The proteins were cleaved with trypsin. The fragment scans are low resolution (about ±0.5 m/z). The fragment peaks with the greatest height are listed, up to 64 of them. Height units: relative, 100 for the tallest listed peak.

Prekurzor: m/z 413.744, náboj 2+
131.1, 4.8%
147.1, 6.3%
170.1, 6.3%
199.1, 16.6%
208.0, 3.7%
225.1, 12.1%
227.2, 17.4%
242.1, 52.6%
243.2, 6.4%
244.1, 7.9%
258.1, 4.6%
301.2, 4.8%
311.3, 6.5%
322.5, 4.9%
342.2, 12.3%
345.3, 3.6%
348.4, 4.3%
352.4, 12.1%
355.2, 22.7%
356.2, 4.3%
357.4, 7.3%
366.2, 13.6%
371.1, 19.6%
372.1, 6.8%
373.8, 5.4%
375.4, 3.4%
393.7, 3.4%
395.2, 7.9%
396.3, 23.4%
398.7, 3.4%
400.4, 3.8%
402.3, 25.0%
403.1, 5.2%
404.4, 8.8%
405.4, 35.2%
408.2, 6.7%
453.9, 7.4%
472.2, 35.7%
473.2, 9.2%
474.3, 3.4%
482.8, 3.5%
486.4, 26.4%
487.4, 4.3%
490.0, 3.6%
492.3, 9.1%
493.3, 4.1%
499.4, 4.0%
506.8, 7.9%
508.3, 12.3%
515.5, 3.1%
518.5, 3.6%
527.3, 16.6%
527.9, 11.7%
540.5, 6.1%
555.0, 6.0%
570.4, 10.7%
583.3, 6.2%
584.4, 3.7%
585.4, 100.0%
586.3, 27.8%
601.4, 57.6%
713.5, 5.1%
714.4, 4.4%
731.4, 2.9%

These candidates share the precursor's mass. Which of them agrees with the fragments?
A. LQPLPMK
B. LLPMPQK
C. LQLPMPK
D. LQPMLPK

The answer is C.

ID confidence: near certain, 99%
Explained peaks: 585.4 is y5 | 242.1 is b2 | 472.2 is y4 | 586.3 is y5 isotope | 355.2 is b3 | 227.2 is y2-NH3 | 225.1 is b2-NH3 | 473.2 is y4 isotope | 244.1 is y2 | 147.1 is y1 | 583.3 is b5 | 713.5 is y6 | 356.2 is b3 isotope | 375.4 is y3